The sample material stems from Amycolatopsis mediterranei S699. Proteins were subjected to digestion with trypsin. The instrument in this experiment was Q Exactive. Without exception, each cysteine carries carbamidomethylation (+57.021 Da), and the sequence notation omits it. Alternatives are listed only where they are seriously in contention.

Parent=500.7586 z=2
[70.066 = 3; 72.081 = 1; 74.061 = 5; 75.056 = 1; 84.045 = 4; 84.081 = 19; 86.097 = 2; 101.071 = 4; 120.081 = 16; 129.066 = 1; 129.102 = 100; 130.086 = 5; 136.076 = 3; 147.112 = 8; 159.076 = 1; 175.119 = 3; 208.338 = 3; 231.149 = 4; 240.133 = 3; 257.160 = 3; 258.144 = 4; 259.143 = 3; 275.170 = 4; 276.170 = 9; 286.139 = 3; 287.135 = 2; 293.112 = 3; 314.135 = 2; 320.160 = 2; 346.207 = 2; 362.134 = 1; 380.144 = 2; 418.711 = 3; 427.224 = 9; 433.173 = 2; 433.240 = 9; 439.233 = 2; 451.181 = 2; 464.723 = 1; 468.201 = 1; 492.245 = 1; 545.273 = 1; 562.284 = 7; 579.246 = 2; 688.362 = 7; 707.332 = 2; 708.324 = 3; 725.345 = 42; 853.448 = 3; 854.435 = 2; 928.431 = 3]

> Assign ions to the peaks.
84.045 [imm(E-H2O)] | 84.081 [imm(K-NH3)] | 101.071 [imm(Q)] | 120.081 [imm(F)] | 129.102 [y1-H2O] | 130.086 [y1-NH3] | 136.076 [imm(Y)] | 147.112 [y1] | 159.076 [SA internal] | 257.160 [y2-H2O] | 258.144 [y2-NH3] | 259.143 [b2-NH3] | 275.170 [y2] | 276.170 [b2] | 287.135 [SAQ internal] | 293.112 [YE internal] | 346.207 [y3] | 362.134 [YES-H2O internal] | 380.144 [YES internal] | 418.711 [y7-NH3++] | 427.224 [y7++] | 433.240 [y4] | 439.233 [b3] | 451.181 [YESA internal] | 492.245 [precursor-NH3++] | 562.284 [y5] | 707.332 [y6-H2O] | 725.345 [y6]

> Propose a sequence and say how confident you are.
{"FKYESAQK": "99%"}

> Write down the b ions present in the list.
b2 and b3.

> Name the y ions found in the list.
y1, y2, y3, y4, y5, y6 and y7.

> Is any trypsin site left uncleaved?
Yes, 1: after K2.

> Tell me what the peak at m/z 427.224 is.
The ion y7++ accounts for m/z 427.224: the last 7 residues (KYESAQK), charge 2+.